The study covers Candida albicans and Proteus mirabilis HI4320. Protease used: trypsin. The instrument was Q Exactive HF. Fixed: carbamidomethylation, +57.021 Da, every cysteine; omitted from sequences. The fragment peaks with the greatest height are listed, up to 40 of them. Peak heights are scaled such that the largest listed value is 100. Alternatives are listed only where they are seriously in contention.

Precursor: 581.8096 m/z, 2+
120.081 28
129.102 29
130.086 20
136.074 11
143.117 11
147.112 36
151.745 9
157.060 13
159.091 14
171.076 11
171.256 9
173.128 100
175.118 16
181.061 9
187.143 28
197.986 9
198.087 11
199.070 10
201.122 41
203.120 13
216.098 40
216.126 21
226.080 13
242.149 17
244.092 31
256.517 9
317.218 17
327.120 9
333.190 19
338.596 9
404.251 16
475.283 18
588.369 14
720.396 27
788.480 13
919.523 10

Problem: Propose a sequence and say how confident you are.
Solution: NEMSLLASGLK (confidence 99%)

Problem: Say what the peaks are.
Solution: y1-H2O at 129.102; y1-NH3 at 130.086; y1 at 147.112; a2 at 216.098; b2-H2O at 226.080; b2 at 244.092; y3 at 317.218; y4 at 404.251; y5 at 475.283; y6 at 588.369; y8 at 788.480; y9 at 919.523

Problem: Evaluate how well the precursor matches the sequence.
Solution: With a calculated m/z of 581.8105, the error comes to -1.5 ppm.

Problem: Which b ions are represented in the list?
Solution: b2.

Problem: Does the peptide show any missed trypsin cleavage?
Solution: The peptide contains none.